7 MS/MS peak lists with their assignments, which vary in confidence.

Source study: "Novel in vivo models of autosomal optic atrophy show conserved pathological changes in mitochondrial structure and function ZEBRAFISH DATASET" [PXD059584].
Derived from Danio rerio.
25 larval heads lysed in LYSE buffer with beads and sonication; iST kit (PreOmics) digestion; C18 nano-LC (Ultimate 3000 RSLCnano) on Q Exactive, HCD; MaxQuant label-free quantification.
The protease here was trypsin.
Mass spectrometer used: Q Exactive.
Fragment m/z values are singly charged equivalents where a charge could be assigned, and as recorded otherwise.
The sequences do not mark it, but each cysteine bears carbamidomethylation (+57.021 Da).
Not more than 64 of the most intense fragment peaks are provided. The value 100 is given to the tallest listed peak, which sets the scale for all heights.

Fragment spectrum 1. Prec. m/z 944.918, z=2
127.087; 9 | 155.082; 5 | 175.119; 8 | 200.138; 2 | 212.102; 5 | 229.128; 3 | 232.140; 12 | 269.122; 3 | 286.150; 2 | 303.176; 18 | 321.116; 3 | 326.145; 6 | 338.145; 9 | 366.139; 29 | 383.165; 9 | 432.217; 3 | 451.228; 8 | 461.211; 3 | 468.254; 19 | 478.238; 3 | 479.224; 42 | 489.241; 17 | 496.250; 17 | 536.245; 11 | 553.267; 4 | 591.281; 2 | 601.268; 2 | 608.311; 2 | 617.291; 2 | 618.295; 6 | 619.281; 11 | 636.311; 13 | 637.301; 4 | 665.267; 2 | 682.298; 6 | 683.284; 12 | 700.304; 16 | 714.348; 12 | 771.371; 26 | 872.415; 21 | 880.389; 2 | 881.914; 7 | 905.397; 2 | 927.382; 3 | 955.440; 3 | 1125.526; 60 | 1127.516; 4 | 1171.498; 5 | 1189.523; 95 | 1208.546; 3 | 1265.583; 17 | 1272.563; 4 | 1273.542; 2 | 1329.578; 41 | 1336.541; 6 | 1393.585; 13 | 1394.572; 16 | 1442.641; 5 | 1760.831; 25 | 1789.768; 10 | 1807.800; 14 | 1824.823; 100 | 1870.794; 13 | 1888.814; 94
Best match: GPGGNIGM(+15.99)PGM(+31.99)TGPQGEAGR (good)
Formula: C74H121N25O29S2; Theoretical neutral mass: 1887.8203 Da; Cleavages seen: 16 of 19; Protein match: Collagen alpha-2(I) chain isoform X1 (col1a2, Q6IQX2); Residues: 897-916
Fragment ions:
127.087; 9 a(2) | 155.082; 5 b(2) | 175.119; 8 y(1) | 200.138; 2 ? | 212.102; 5 b(3) | 229.128; 3 ? | 232.140; 12 y(2) | 269.122; 3 b(4) | 286.150; 2 y(3)-17 | 303.176; 18 y(3) | 321.116; 3 ? | 326.145; 6 PGGN internal | 338.145; 9 ? | 366.139; 29 b(5)-17 | 383.165; 9 b(5) | 432.217; 3 y(4) | 451.228; 8 ? | 461.211; 3 ? | 468.254; 19 a(6) | 478.238; 3 b(6)-18 | 479.224; 42 b(6)-17 | 489.241; 17 y(5) | 496.250; 17 b(6) | 536.245; 11 b(7)-17 | 553.267; 4 b(7) | 591.281; 2 ? | 601.268; 2 ? | 608.311; 2 ? | 617.291; 2 y(6) | 618.295; 6 ? | 619.281; 11 ? | 636.311; 13 b(8)-64 | 637.301; 4 ? | 665.267; 2 ? | 682.298; 6 b(8)-18 | 683.284; 12 b(8)-17 | 700.304; 16 b(8) | 714.348; 12 y(7) | 771.371; 26 y(8) | 872.415; 21 y(9) | 880.389; 2 ? | 881.914; 7 ? | 905.397; 2 ? | 927.382; 3 ? | 955.440; 3 ? | 1125.526; 60 ? | 1127.516; 4 ? | 1171.498; 5 y(12)-18 | 1189.523; 95 y(12) | 1208.546; 3 ? | 1265.583; 17 ? | 1272.563; 4 y(13)-64 | 1273.542; 2 ? | 1329.578; 41 y(14)-64 | 1336.541; 6 y(13) | 1393.585; 13 y(14) | 1394.572; 16 ? | 1442.641; 5 ? | 1760.831; 25 ? | 1789.768; 10 ? | 1807.800; 14 ? | 1824.823; 100 ? | 1870.794; 13 ? | 1888.814; 94 precursor

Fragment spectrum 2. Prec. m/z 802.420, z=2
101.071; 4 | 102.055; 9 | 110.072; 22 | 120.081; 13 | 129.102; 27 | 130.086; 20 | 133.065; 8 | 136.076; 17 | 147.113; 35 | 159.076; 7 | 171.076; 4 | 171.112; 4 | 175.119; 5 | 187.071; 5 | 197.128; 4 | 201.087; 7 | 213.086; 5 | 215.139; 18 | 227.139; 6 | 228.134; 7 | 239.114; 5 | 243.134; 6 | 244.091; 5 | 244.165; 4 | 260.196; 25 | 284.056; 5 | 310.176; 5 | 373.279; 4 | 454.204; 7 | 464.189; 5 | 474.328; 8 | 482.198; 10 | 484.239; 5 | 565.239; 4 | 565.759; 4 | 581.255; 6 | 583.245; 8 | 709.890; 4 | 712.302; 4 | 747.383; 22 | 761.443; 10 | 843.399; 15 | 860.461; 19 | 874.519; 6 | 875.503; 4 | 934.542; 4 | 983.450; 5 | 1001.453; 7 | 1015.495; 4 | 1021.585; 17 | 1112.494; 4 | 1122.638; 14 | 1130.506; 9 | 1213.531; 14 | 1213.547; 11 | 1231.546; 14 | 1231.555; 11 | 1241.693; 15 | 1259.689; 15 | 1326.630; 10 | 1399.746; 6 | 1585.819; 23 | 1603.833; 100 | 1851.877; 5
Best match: GEGTHTFISAETLIK (fair)
Fragment ions:
101.071; 4 ? | 102.055; 9 imm. E | 110.072; 22 imm. H | 120.081; 13 imm. F | 129.102; 27 y(1)-18 | 130.086; 20 y(1)-17 | 133.065; 8 ? | 136.076; 17 ? | 147.113; 35 y(1) | 159.076; 7 a(2) | 171.076; 4 ? | 171.112; 4 ? | 175.119; 5 ? | 187.071; 5 b(2) | 197.128; 4 TL-18 internal | 201.087; 7 AE internal | 213.086; 5 ? | 215.139; 18 TL internal | 227.139; 6 ? | 228.134; 7 ? | 239.114; 5 TH internal | 243.134; 6 ? | 244.091; 5 b(3) | 244.165; 4 ? | 260.196; 25 y(2) | 284.056; 5 ? | 310.176; 5 ? | 373.279; 4 y(3) | 454.204; 7 a(5) | 464.189; 5 b(5)-18 | 474.328; 8 y(4) | 482.198; 10 b(5) | 484.239; 5 ? | 565.239; 4 b(6)-18 | 565.759; 4 b(11)^2 | 581.255; 6 ? | 583.245; 8 b(6) | 709.890; 4 ? | 712.302; 4 b(7)-18 | 747.383; 22 ? | 761.443; 10 y(7) | 843.399; 15 b(8) | 860.461; 19 ? | 874.519; 6 y(8) | 875.503; 4 ? | 934.542; 4 ? | 983.450; 5 b(10)-18 | 1001.453; 7 b(10) | 1015.495; 4 ? | 1021.585; 17 y(9) | 1112.494; 4 b(11)-18 | 1122.638; 14 y(10) | 1130.506; 9 b(11) | 1213.531; 14 ? | 1213.547; 11 b(12)-18 | 1231.546; 14 ? | 1231.555; 11 b(12) | 1241.693; 15 y(11)-18 | 1259.689; 15 y(11) | 1326.630; 10 b(13)-18 | 1399.746; 6 y(13)-18 | 1585.819; 23 ? | 1603.833; 100 precursor | 1851.877; 5 ?

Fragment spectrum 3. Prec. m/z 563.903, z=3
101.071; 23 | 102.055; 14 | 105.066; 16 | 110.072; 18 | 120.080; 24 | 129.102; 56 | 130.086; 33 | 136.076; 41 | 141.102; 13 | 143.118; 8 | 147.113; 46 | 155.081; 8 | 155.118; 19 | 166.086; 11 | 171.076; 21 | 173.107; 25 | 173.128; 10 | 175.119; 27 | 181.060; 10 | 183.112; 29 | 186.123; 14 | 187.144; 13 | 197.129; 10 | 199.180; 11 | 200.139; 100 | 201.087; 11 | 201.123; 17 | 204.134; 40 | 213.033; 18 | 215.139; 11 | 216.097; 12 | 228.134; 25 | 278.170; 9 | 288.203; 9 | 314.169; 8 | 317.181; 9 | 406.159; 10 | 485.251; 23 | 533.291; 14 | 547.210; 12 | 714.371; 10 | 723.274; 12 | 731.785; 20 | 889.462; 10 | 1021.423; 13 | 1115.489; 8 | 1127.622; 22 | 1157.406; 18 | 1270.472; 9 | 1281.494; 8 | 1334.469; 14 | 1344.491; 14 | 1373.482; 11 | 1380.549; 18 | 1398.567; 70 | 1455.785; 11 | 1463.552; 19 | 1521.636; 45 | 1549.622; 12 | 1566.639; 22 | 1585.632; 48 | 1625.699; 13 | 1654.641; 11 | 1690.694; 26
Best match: NLTEEM(+15.99)AAQDESIGK with a calcium ion in place of two protons (+37.947 Da); the site is not settled (tentative)
Fragment ions:
101.071; 23 imm. Q | 102.055; 14 imm. E | 105.066; 16 ? | 110.072; 18 ? | 120.080; 24 ? | 129.102; 56 y(1)-18 | 130.086; 33 y(1)-17 | 136.076; 41 ? | 141.102; 13 ? | 143.118; 8 ? | 147.113; 46 y(1) | 155.081; 8 ? | 155.118; 19 ? | 166.086; 11 ? | 171.076; 21 ? | 173.107; 25 ? | 173.128; 10 ? | 175.119; 27 ? | 181.060; 10 ? | 183.112; 29 ? | 186.123; 14 y(2)-18 | 187.144; 13 ? | 197.129; 10 ? | 199.180; 11 ? | 200.139; 100 a(2) | 201.087; 11 ? | 201.123; 17 ? | 204.134; 40 y(2) | 213.033; 18 ? | 215.139; 11 ? | 216.097; 12 ? | 228.134; 25 b(2) | 278.170; 9 ? | 288.203; 9 ? | 314.169; 8 ? | 317.181; 9 ? | 406.159; 10 ? | 485.251; 23 ? | 533.291; 14 y(5) | 547.210; 12 ? | 714.371; 10 ? | 723.274; 12 y(13)-17^2 | 731.785; 20 y(13)^2 | 889.462; 10 ? | 1021.423; 13 ? | 1115.489; 8 ? | 1127.622; 22 ? | 1157.406; 18 b(10) | 1270.472; 9 ? | 1281.494; 8 ? | 1334.469; 14 ? | 1344.491; 14 y(12)-17 | 1373.482; 11 b(12) | 1380.549; 18 ? | 1398.567; 70 y(13)-64 | 1455.785; 11 ? | 1463.552; 19 ? | 1521.636; 45 ? | 1549.622; 12 ? | 1566.639; 22 ? | 1585.632; 48 ? | 1625.699; 13 ? | 1654.641; 11 ? | 1690.694; 26 ?

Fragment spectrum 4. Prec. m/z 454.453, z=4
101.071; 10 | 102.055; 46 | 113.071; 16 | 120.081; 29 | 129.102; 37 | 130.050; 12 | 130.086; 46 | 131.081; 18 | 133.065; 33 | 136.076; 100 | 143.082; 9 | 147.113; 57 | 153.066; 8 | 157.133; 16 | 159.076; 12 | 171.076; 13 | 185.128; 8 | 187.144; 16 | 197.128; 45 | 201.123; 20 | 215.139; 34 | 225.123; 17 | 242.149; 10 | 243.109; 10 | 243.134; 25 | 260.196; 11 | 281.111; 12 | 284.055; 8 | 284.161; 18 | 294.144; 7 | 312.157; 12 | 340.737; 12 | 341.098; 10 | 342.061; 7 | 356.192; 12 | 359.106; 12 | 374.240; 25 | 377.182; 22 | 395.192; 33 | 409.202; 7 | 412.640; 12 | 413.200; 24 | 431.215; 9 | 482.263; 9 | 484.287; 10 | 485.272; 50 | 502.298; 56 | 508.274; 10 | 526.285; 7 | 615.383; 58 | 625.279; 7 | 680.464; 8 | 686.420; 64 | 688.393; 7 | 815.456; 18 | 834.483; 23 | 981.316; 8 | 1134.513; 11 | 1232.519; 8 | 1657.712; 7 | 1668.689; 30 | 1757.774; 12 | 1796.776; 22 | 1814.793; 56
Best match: GTYDDYVEGLRVFDK, carrying a calcium ion in place of two protons (+37.947 Da) at an undetermined site (good)
Protein match: Fast skeletal muscle myosin light polypeptide 3 (mylz3, Q9I8U7); Residues: 84-98
Fragment ions:
101.071; 10 ? | 102.055; 46 imm. E | 113.071; 16 ? | 120.081; 29 imm. F | 129.102; 37 y(1)-18 | 130.050; 12 ? | 130.086; 46 y(1)-17 | 131.081; 18 a(2) | 133.065; 33 ? | 136.076; 100 imm. Y | 143.082; 9 ? | 147.113; 57 y(1) | 153.066; 8 ? | 157.133; 16 ? | 159.076; 12 b(2) | 171.076; 13 ? | 185.128; 8 ? | 187.144; 16 ? | 197.128; 45 ? | 201.123; 20 ? | 215.139; 34 ? | 225.123; 17 ? | 242.149; 10 ? | 243.109; 10 ? | 243.134; 25 ? | 260.196; 11 ? | 281.111; 12 ? | 284.055; 8 ? | 284.161; 18 ? | 294.144; 7 a(3) | 312.157; 12 ? | 340.737; 12 ? | 341.098; 10 ? | 342.061; 7 ? | 356.192; 12 ? | 359.106; 12 ? | 374.240; 25 ? | 377.182; 22 ? | 395.192; 33 ? | 409.202; 7 y(3) | 412.640; 12 ? | 413.200; 24 ? | 431.215; 9 ? | 482.263; 9 y(8)^2 | 484.287; 10 ? | 485.272; 50 ? | 502.298; 56 ? | 508.274; 10 y(4) | 526.285; 7 ? | 615.383; 58 ? | 625.279; 7 ? | 680.464; 8 ? | 686.420; 64 ? | 688.393; 7 ? | 815.456; 18 ? | 834.483; 23 y(7) | 981.316; 8 b(8) | 1134.513; 11 ? | 1232.519; 8 ? | 1657.712; 7 ? | 1668.689; 30 b(14) | 1757.774; 12 y(14) | 1796.776; 22 ? | 1814.793; 56 precursor

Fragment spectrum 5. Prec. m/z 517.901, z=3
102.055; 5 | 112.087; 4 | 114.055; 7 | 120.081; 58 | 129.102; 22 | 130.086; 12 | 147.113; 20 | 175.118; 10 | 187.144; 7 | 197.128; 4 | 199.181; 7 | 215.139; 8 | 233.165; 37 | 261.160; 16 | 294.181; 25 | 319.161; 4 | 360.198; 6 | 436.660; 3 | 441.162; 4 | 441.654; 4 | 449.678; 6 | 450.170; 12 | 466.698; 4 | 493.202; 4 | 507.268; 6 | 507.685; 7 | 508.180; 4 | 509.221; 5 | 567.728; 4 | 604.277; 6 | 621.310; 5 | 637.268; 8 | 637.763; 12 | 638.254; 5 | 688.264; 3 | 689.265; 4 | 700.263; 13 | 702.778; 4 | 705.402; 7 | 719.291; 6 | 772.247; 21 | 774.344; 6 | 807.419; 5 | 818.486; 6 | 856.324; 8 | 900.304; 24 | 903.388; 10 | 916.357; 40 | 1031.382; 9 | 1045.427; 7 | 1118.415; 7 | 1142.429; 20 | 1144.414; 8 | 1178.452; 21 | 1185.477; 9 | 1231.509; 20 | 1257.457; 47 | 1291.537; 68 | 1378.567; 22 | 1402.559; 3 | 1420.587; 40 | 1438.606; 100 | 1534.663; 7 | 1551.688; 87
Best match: IFLFDQENFQGR with a calcium ion in place of two protons (+37.947 Da) (unlocalised) (good)
Protein match: Beta-crystallin B1 (crybb1, Q6DGZ8); Residues: 43-54
Fragment ions:
102.055; 5 imm. E | 112.087; 4 imm. R-17 | 114.055; 7 ? | 120.081; 58 imm. F | 129.102; 22 ? | 130.086; 12 ? | 147.113; 20 ? | 175.118; 10 y(1) | 187.144; 7 ? | 197.128; 4 ? | 199.181; 7 ? | 215.139; 8 ? | 233.165; 37 a(2) | 261.160; 16 b(2) | 294.181; 25 ? | 319.161; 4 ? | 360.198; 6 y(3) | 436.660; 3 ? | 441.162; 4 ? | 441.654; 4 ? | 449.678; 6 ? | 450.170; 12 ? | 466.698; 4 ? | 493.202; 4 ? | 507.268; 6 y(4) | 507.685; 7 y(8)-17^2 | 508.180; 4 ? | 509.221; 5 ? | 567.728; 4 ? | 604.277; 6 y(5)-17 | 621.310; 5 y(5) | 637.268; 8 y(10)-18^2 | 637.763; 12 y(10)-17^2 | 638.254; 5 ? | 688.264; 3 ? | 689.265; 4 ? | 700.263; 13 ? | 702.778; 4 ? | 705.402; 7 ? | 719.291; 6 ? | 772.247; 21 ? | 774.344; 6 ? | 807.419; 5 ? | 818.486; 6 ? | 856.324; 8 ? | 900.304; 24 ? | 903.388; 10 ? | 916.357; 40 ? | 1031.382; 9 y(8) | 1045.427; 7 b(8) | 1118.415; 7 ? | 1142.429; 20 ? | 1144.414; 8 ? | 1178.452; 21 y(9) | 1185.477; 9 ? | 1231.509; 20 ? | 1257.457; 47 ? | 1291.537; 68 y(10) | 1378.567; 22 ? | 1402.559; 3 ? | 1420.587; 40 y(11)-18 | 1438.606; 100 y(11) | 1534.663; 7 ? | 1551.688; 87 precursor

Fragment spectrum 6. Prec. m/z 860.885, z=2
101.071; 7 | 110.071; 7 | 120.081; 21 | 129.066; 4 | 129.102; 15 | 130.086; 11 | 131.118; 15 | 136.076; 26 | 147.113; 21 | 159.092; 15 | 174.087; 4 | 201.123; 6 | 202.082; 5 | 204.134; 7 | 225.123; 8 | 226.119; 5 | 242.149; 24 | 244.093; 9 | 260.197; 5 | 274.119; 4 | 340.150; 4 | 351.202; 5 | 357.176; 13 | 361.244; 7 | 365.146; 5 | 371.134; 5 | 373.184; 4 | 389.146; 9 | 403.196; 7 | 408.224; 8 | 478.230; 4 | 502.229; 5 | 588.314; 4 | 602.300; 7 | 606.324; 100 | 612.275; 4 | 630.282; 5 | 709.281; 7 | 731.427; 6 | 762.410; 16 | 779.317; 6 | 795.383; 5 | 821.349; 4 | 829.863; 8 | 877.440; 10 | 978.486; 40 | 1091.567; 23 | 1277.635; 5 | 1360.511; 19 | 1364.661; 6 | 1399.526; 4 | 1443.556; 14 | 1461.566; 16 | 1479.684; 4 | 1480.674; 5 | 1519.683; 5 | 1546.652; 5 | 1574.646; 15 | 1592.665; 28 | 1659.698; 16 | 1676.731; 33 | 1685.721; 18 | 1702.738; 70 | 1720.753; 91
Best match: NSYEETLDQLETLK and a calcium ion in place of two protons (+37.947 Da), position not fixed by the fragments (tentative)
Fragment ions:
101.071; 7 imm. Q | 110.071; 7 ? | 120.081; 21 ? | 129.066; 4 ? | 129.102; 15 y(1)-18 | 130.086; 11 y(1)-17 | 131.118; 15 ? | 136.076; 26 imm. Y | 147.113; 21 y(1) | 159.092; 15 ? | 174.087; 4 a(2) | 201.123; 6 ? | 202.082; 5 b(2) | 204.134; 7 ? | 225.123; 8 ? | 226.119; 5 ? | 242.149; 24 ? | 244.093; 9 ? | 260.197; 5 y(2) | 274.119; 4 ? | 340.150; 4 ? | 351.202; 5 ? | 357.176; 13 ? | 361.244; 7 y(3) | 365.146; 5 b(3) | 371.134; 5 ? | 373.184; 4 ? | 389.146; 9 ? | 403.196; 7 ? | 408.224; 8 ? | 478.230; 4 ? | 502.229; 5 ? | 588.314; 4 ? | 602.300; 7 ? | 606.324; 100 ? | 612.275; 4 ? | 630.282; 5 ? | 709.281; 7 ? | 731.427; 6 y(6) | 762.410; 16 ? | 779.317; 6 ? | 795.383; 5 ? | 821.349; 4 ? | 829.863; 8 ? | 877.440; 10 ? | 978.486; 40 ? | 1091.567; 23 ? | 1277.635; 5 ? | 1360.511; 19 b(11) | 1364.661; 6 ? | 1399.526; 4 ? | 1443.556; 14 b(12)-18 | 1461.566; 16 b(12) | 1479.684; 4 ? | 1480.674; 5 ? | 1519.683; 5 y(12) | 1546.652; 5 a(13) | 1574.646; 15 b(13) | 1592.665; 28 ? | 1659.698; 16 ? | 1676.731; 33 ? | 1685.721; 18 ? | 1702.738; 70 ? | 1720.753; 91 precursor

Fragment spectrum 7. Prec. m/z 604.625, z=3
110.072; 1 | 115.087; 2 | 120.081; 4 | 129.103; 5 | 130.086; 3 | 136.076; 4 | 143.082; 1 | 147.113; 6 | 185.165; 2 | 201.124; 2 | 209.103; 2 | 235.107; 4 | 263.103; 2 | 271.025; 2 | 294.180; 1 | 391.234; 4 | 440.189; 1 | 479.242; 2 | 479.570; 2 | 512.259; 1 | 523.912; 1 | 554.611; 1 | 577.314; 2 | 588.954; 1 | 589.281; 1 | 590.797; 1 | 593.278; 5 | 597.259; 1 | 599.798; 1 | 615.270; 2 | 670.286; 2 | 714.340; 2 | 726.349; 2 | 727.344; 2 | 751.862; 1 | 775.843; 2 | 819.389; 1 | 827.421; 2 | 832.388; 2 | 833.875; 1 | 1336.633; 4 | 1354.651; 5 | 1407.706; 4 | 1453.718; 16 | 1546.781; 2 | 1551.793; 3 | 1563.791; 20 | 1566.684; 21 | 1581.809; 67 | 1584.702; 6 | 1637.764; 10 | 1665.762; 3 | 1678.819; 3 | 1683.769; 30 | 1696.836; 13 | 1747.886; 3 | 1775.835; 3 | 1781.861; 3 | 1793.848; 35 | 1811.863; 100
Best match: no reliable match